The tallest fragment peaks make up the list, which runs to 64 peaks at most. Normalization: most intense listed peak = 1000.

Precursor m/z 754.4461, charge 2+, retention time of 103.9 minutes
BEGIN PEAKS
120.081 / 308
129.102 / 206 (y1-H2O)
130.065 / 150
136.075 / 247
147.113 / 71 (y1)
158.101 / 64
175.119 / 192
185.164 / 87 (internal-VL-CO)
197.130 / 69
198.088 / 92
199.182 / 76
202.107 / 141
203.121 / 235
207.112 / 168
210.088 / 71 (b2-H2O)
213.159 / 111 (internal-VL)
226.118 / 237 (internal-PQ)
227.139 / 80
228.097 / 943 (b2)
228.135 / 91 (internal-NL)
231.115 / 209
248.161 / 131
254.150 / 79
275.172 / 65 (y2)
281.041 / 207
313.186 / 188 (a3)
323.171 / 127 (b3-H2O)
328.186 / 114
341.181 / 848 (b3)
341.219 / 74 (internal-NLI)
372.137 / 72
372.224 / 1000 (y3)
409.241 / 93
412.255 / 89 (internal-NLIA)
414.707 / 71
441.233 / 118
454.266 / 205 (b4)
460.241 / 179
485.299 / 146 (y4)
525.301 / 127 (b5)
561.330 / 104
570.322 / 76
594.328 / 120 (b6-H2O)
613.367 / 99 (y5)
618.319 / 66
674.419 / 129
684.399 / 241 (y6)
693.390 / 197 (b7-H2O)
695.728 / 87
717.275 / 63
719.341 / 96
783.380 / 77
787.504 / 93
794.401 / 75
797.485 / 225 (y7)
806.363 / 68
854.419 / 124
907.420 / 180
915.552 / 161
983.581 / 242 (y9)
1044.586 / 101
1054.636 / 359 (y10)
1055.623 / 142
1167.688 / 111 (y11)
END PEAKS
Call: (+42.01)-ANLIASVLAQIPQK (high, 85%); something unlisted (very low, 15%)
Formula: C68H118N18O20
Explained intensity: 57%
Order not shown by the fragments: A1-N2, S6-V7

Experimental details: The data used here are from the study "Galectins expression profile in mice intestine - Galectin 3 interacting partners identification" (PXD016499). Sample from Mus musculus. Experimental condition: strain: C57BL/6; material: jejunum enterocytes. The proteins were cleaved with trypsin. Peptides were fragmented with HCD.